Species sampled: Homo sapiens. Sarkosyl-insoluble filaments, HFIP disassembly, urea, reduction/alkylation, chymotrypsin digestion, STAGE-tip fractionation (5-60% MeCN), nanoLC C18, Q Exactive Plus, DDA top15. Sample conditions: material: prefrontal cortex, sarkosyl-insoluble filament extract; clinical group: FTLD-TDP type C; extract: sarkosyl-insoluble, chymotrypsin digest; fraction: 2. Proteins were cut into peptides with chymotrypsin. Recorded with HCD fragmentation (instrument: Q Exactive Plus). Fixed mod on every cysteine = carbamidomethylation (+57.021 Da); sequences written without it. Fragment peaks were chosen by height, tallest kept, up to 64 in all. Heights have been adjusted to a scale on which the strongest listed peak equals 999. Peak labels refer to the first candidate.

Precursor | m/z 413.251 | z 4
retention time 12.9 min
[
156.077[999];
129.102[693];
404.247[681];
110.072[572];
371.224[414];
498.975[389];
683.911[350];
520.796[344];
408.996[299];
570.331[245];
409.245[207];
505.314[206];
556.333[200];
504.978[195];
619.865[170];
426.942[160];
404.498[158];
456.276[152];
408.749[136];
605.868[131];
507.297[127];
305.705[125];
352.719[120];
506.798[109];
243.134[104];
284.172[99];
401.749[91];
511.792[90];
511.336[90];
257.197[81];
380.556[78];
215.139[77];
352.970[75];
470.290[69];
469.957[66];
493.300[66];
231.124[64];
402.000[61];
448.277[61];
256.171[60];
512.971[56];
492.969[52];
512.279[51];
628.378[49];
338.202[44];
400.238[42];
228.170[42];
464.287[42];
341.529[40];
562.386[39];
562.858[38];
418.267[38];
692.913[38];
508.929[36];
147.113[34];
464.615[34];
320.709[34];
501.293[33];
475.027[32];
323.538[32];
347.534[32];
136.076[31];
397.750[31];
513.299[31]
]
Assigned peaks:
| m/z | ion |
|---|---|
| 156.077 | y1 +H |
| 284.172 | y2 +K |
| 511.336 | y4 +VK |
| 256.171 | y4 2+ |
| 305.705 | y5 2+ +V |
| 426.942 | y10 3+ |
| 469.957 | y11 3+ +E |
| 352.719 | y11 4+ |
| 512.971 | y12 3+ +E |
| 243.134 | b2 +LE |
| 456.276 | b7 2+ |
| 520.796 | b8 2+ +E |
| 347.534 | b8 3+ |
| 570.331 | b9 2+ +V |
| 380.556 | b9 3+ |
| 619.865 | b10 2+ +V |
| 683.911 | b11 2+ +K |
| 498.975 | b12 3+ +K |
| 511.792 | b8-H2O 2+ |
| 512.279 | b8-NH3 2+ |
| 215.139 | a2 |
| 408.749 | precursor-H2O 4+ |
| 408.996 | precursor-NH3 4+ |
| 228.170 | VK internal |
| 257.197 | KK internal |
| 110.072 | imm. H |
| 352.970 | y11 4+ isotope |
| 409.245 | precursor-NH3 4+ isotope |
| 470.290 | y11 3+ isotope |
Possible identities:
1. LEERRVKEVVKKH, near certain, 99%
Elemental formula: C72H128N24O20 | Monoisotopic mass: 1648.9737 Da | Intensity explained: 57% | Bond coverage: 9 of 12 | Observed mass: 1648.975 Da